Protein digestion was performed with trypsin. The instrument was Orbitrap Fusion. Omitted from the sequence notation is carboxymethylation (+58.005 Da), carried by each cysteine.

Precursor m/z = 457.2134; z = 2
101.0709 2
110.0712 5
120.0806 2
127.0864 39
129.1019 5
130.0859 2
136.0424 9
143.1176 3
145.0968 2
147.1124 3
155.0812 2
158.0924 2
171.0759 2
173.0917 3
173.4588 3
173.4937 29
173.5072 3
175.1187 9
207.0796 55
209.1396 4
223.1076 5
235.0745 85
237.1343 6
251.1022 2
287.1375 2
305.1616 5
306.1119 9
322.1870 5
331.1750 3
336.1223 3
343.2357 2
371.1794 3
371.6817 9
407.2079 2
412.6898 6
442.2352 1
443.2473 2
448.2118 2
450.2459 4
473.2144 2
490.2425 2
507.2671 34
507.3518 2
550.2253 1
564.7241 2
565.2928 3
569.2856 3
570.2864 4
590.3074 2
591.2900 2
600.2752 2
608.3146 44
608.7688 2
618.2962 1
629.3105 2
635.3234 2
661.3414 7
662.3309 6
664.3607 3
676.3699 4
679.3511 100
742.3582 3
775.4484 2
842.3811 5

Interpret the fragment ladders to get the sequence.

From precursor m/z 457.2134 and charge 2+, the neutral mass comes to 912.412 Da.

y ions in order from the C-terminus, measured from water plus a proton (19.018):
y1 175.1187: +156.1009 = R
y2 322.1870: +147.0683 = F
y3 450.2459: +128.0589 = Q
y4 507.2671: +57.0212 = G
y5 608.3146: +101.0475 = T
y6 679.3511: +71.0365 = A
y7 842.3811: +163.0300 = M(+31.99)
Delta (MH+ - last y): 71.04 = A

b ions, from the N-terminus, starting at a proton (1.007):
b2 235.0745: +234.0672 = tentatively M(+15.99) + S, order unknown
b3 306.1119: +71.0374 = A

The matched peptide is AM(+31.99)ATGQFR, calculated mass 912.412 Da.

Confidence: very likely
Annotation:
imm Q: 101.0709
imm F: 120.0806
internal AT-CO: 145.0968
internal AT-H2O: 155.0812
y1-NH3: 158.0924
internal AT: 173.0917
y1: 175.1187
a2: 207.0796
b2: 235.0745
y2-NH3: 305.1616
b3: 306.1119
y2: 322.1870
y6-H2O++: 331.1750
internal M(+31.99)AT: 336.1223
y7-H2O++: 412.6898
prec-H2O++: 448.2118
y3: 450.2459
y4-NH3: 490.2425
y4: 507.2671
y5-H2O: 590.3074
y5-NH3: 591.2900
y5: 608.3146
y6-H2O: 661.3414
y6-NH3: 662.3309
y6: 679.3511
y7: 842.3811